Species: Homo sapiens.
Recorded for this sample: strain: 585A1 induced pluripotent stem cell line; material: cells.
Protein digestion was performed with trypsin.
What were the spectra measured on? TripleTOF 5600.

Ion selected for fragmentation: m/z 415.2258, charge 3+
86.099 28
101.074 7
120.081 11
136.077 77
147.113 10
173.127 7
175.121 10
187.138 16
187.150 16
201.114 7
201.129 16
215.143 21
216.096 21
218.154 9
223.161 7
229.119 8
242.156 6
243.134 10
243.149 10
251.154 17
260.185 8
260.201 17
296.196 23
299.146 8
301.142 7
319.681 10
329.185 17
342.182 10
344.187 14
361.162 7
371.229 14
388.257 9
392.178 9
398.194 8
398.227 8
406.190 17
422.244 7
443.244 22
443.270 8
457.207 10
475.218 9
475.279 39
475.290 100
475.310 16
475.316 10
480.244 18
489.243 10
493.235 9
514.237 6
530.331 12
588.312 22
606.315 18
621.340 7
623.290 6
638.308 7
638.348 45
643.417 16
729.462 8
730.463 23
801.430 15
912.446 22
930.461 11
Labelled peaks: 86.099: L/I immonium | 136.077: Y immonium | 147.113: y1 | 173.127: a2 | 243.134: IE internal | 260.201: y2 | 296.196: b3-H2O | 319.681: y5^2+ | 329.185: SQL internal | 371.229: y3-NH3 | 388.257: y3 | 443.244: b4 | 475.290: y4 | 588.312: b5-H2O | 606.315: b5 | 638.348: y5 | 801.430: y6 | 912.446: y7-H2O | 930.461: y7
Likeliest peptide: VTIEYYSQLK (prob. 0.99)
Molecular formula: C58H90N12O18; Monoisotopic mass: 1242.6496 Da; Precursor error: +4.8 ppm; Matched intensity: 49%; Backbone bonds with an ion: 7 of 9; From protein: 4-trimethylaminobutyraldehyde dehydrogenase (ALDH9A1, P49189); Residues: 472-481; Taxon: Homo sapiens; Observed mass: 1242.656 Da